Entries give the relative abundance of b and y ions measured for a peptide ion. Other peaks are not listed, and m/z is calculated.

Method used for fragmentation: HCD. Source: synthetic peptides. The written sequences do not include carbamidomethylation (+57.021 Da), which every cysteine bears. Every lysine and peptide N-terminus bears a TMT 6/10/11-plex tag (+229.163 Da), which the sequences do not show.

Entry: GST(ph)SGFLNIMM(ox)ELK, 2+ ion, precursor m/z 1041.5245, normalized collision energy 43
287.192	380	b(1)
374.224	280	b(2)
376.276	999	y(1)
489.360	509	y(2)
562.306	70	y(7)²⁺
618.402	260	y(3)

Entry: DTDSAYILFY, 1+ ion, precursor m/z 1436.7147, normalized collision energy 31
345.197	50	b(1)
561.272	280	b(3)
648.304	190	b(4)
719.341	460	b(5)
882.404	999	b(6)
995.488	829	b(7)
1108.572	480	b(8)
1255.641	110	b(9)

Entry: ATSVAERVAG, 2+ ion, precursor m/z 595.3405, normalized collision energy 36
147.076	130	y(2)
246.145	60	y(3)
301.207	410	b(1)
402.246	619	y(4)
472.772	999	b(7)²⁺
489.287	280	b(3)
522.306	100	b(8)²⁺
531.289	60	y(5)
557.825	240	b(9)²⁺
588.355	729	b(4)
602.326	140	y(6)
659.393	639	b(5)
701.394	60	y(7)
788.426	609	y(8)
889.474	400	y(9)

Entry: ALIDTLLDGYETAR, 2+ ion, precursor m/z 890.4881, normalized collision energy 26
175.119	110	y(1)
246.156	20	y(2)
301.207	190	b(1)
347.204	130	y(3)
414.291	230	b(2)
476.246	20	y(4)
527.375	210	b(3)
642.402	549	b(4)
696.331	999	y(6)
743.450	60	b(5)
811.358	100	y(7)
856.534	110	b(6)
924.442	90	y(8)
969.618	100	b(7)
1037.526	50	y(9)
1084.645	739	b(8)
1138.574	420	y(10)
1141.667	50	b(9)
1253.601	220	y(11)
1304.730	40	b(10)
1366.685	170	y(12)
1433.773	80	b(11)
1479.769	120	y(13)
1534.820	20	b(12)
1605.857	40	b(13)

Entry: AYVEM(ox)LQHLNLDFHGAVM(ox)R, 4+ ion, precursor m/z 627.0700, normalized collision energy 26
343.674	200	y(6)²⁺
417.208	999	y(7)²⁺
549.281	400	y(5)
609.313	100	b(8)²⁺
644.827	100	y(11)²⁺
653.000	100	b(14)³⁺
713.356	200	y(12)²⁺
836.932	699	b(12)²⁺
910.466	100	b(13)²⁺